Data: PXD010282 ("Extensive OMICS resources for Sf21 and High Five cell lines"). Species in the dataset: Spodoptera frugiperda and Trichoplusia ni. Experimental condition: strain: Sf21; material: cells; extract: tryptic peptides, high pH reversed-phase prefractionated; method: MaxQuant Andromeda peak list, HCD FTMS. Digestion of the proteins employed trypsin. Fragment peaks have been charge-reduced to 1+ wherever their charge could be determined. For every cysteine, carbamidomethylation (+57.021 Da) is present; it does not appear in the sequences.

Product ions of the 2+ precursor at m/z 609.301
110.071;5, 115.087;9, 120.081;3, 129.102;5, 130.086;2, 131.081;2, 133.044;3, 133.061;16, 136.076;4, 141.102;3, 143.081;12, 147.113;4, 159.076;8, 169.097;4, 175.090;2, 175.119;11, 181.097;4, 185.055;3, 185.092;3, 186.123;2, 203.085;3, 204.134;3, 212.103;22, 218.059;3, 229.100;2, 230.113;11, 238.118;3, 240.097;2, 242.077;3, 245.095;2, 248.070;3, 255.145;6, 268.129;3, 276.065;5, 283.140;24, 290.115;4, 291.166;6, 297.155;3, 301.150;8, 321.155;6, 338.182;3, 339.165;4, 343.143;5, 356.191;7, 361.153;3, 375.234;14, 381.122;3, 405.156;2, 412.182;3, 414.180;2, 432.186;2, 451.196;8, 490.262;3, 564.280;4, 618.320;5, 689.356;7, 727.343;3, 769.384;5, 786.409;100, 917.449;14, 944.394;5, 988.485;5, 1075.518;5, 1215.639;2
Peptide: AASAMPAQDSLR
Chance of being right: 99%
Not ruled out: -
Molecular formula: C49H84N16O18S
Calculated monoisotopic mass: 1216.5870 Da
Cleavages seen: 9 of 11
Explained peaks: a2 (115.09); internal AS-28 (131.08); internal PA-28 (141.10); b2 (143.08); internal AS (159.08); internal PA (169.10); internal AM-28 (175.09); y1 (175.12); internal AM (203.09); b3-18 (212.10); internal MP (229.10); b3 (230.11); b4-18 (283.14); internal SAM (290.12); internal PAQ (297.16); b4 (301.15); internal ASAM (361.15); y3 (375.23); internal PAQD (412.18); b5-18 (414.18); b5 (432.19); y4 (490.26); y5 (618.32); y6 (689.36); y7-17 (769.38); y7 (786.41); y8 (917.45); y9 (988.49); y10 (1075.52)